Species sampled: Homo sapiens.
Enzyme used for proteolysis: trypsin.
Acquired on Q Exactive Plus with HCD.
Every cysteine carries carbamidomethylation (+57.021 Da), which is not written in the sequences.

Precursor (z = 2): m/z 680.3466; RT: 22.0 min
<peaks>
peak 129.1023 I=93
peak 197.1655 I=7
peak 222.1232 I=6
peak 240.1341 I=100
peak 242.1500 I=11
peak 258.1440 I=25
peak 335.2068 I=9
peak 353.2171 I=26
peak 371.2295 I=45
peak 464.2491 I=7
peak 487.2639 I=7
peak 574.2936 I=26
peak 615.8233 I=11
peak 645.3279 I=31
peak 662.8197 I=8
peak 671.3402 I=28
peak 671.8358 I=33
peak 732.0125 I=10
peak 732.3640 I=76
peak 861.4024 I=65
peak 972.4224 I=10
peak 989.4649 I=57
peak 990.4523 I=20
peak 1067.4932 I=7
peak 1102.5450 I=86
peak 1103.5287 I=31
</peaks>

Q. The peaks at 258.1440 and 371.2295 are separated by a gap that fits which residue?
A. Difference 113.0855, in line with leucine or isoleucine (L/I) (residue mass 113.0841).

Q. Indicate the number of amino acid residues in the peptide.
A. Number of residues: 13.

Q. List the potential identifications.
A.
1. EKLQESASGTGPR | 0.99

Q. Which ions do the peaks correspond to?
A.
240.1341 → b2-H2O
1102.5450 → y11
732.3640 → y8
861.4024 → y9
989.4649 → y10
371.2295 → b3
671.8358 → p-NH3++
645.3279 → y7
671.3402 → p-H2O++
353.2171 → b3-H2O
574.2936 → y6
258.1440 → b2
615.8233 → y12++
242.1500 → LQ internal
972.4224 → y10-NH3
487.2639 → y5

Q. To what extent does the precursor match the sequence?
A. Calculated m/z 680.3468 implies an error of -0.3 ppm.

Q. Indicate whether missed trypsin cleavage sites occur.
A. n = 1; after K2.

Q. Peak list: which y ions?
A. y5, y6, y7, y8, y9, y10, y11 and y12.

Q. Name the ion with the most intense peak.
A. Ion b2-H2O is the peak at m/z 240.1341: the first 2 residues (EK), charge 1+ after loss of water.